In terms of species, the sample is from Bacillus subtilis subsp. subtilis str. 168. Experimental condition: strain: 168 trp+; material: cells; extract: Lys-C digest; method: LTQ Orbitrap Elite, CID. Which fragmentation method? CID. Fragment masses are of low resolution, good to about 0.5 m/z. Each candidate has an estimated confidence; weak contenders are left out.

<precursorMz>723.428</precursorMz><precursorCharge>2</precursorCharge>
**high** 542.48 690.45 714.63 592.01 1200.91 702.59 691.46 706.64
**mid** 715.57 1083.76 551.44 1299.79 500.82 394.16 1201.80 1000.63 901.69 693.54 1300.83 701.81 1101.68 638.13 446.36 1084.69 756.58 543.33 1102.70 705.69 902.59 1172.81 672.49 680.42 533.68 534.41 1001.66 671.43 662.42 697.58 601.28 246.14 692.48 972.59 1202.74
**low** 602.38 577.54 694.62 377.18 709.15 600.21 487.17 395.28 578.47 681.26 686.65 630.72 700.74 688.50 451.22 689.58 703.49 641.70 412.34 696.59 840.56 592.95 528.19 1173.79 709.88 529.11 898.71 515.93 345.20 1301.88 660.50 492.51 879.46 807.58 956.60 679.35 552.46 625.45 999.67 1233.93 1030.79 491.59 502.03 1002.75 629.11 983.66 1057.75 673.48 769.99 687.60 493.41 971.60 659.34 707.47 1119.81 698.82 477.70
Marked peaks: 690.45 (b5), 714.63 (p-H2O²⁺), 691.46 (b5 iso1), 551.44 (b9²⁺ or y10-H2O²⁺), 1299.79 (b11), 500.82 (b8²⁺), 1000.63 (b8), 901.69 (b7), 1300.83 (b11 iso1), 1101.68 (b9), 446.36 (y4), 756.58 (y7), 902.59 (b7 iso1), 672.49 (b5-H2O), 1001.66 (b8 iso1), 662.42 (a5), 246.14 (y2), 972.59 (a8), 345.20 (y3), 956.60 (y9), 983.66 (b8-NH3), 1119.81 (y10)
Best hit: [+57.0215]-RLYSLPNVTVVK
Certainty: 0.45